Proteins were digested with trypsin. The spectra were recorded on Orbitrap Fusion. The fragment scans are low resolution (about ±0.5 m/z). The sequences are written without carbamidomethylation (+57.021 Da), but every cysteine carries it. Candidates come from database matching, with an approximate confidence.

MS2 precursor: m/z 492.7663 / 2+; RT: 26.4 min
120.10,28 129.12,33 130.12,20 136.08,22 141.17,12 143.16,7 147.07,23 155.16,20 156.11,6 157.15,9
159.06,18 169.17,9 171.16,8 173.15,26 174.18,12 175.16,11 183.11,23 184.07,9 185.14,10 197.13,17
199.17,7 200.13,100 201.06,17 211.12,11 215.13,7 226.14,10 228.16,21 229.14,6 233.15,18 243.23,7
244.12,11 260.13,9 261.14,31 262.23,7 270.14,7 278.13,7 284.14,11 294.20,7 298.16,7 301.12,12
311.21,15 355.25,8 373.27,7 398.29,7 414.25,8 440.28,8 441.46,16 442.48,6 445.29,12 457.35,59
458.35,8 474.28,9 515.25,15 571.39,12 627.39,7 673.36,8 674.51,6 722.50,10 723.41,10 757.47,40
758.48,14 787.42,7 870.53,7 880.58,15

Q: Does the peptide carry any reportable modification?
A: The answer is no.

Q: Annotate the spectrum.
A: [(147.07, "y1 +K"), (261.14, "y2 +N"), (457.35, "y4 +PV"), (571.39, "y5 +N"), (757.47, "y6 +W"), (870.53, "y7 +I"), (228.16, "b2 +NI"), (414.25, "b3 +W"), (129.12, "y1-18"), (243.23, "y2-18"), (440.28, "y4-17"), (211.12, "b2-17"), (200.13, "a2"), (159.06, "W immonium"), (458.35, "y4 13C"), (758.48, "y6 13C")]

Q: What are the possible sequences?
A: NIWNPVNK
How sure: 0.99

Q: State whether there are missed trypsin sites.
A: None.

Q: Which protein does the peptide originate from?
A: Trigger factor (tig, P57546), residues 151 to 158.